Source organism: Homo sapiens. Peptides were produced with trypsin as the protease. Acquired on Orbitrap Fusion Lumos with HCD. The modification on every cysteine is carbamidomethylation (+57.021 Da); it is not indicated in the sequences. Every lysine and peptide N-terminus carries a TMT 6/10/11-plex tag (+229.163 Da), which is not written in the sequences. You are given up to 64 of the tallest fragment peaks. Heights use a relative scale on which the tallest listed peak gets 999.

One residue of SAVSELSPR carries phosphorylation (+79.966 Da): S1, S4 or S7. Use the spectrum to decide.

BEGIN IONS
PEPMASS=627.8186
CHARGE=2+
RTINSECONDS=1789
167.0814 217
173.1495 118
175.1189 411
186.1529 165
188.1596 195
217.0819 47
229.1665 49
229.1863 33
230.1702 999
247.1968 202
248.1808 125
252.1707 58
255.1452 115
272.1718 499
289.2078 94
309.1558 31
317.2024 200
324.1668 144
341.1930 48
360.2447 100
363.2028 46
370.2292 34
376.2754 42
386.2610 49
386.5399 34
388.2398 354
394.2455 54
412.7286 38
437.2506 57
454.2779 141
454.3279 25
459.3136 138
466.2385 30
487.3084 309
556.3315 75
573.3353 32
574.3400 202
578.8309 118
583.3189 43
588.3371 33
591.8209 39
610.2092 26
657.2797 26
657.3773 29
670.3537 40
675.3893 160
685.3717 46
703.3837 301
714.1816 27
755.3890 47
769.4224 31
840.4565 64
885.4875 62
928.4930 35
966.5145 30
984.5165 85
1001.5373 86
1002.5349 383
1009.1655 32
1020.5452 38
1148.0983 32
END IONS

S7, not S4, is consistent with b4 at 574.3400 and b5 at 703.3837. b2 at 388.2398, b3 at 487.3084 and b5 at 703.3837: consistent with S7, not with S1. SAVSELS[+79.9663]PR, with S7 as the site.

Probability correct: 0.99
Annotated peaks:
  230.1702 whole tag
  272.1718 y2
  175.1189 y1
  388.2398 b2
  487.3084 b3
  703.3837 b5
  574.3400 b4
  317.2024 b1
  675.3893 a5
  454.2779 y4-H3PO4
  459.3136 a3
  578.8309 parent-H3PO4^2+
  255.1452 y2-NH3
  360.2447 a2
  289.2078 a1
  556.3315 b4-H2O
  840.4565 y8-H3PO4
  885.4875 b7-H3PO4
  341.1930 y3-H3PO4
  217.0819 int(SE)
  685.3717 b5-H2O
  583.3189 y5-H3PO4
  670.3537 y6-H3PO4
  370.2292 b2-H2O
  769.4224 y7-H3PO4